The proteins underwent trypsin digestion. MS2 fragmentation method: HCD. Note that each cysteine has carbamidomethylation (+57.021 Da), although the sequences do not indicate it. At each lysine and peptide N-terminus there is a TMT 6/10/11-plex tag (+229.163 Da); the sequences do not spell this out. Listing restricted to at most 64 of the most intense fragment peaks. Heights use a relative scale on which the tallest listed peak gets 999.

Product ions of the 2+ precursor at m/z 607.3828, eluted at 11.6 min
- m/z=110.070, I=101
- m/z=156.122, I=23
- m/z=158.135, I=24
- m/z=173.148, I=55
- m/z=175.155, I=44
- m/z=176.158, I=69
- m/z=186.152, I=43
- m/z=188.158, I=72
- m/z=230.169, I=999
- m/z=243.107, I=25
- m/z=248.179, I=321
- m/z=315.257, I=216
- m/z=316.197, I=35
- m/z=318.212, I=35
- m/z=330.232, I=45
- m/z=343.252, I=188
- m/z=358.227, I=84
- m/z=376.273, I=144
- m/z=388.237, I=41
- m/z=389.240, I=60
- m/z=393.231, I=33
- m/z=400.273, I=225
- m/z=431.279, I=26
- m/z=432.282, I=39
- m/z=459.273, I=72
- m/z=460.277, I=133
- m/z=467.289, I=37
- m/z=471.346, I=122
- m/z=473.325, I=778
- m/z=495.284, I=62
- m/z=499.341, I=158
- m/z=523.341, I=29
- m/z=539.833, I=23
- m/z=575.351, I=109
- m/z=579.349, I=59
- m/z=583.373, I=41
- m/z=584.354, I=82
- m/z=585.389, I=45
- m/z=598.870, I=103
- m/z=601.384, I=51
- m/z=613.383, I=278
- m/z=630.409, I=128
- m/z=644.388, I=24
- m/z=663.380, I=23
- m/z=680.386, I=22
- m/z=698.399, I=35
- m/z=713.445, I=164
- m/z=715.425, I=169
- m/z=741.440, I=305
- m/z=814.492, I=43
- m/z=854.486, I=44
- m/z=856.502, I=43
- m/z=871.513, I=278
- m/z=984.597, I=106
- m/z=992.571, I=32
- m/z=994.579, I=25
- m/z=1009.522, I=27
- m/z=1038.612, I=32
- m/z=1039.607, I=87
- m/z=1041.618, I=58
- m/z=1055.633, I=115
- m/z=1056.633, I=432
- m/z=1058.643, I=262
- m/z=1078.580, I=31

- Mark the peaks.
  376.273 [y1] | 473.325 [y2] | 601.384 [y3] | 715.425 [y4] | 814.492 [y5] | 871.513 [y6] | 343.252 [b1] | 400.273 [b2] | 499.341 [b3] | 613.383 [b4] | 741.440 [b5] | 583.373 [y3-H2O] | 584.354 [y3-NH3] | 698.399 [y4-NH3] | 854.486 [y6-NH3] | 315.257 [a1] | 471.346 [a3] | 585.389 [a4] | 713.445 [a5] | 598.870 [parent-NH3++] | 243.107 [internal-NQ] | 230.169 [intact tag]

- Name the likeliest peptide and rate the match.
  IGVNQPK
P(correct): 0.99

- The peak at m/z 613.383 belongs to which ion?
  m/z 613.383 is b4: the first 4 residues (IGVN), charge 1+.

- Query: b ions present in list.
  b1, b2, b3, b4 and b5.

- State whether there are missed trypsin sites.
  Zero missed sites.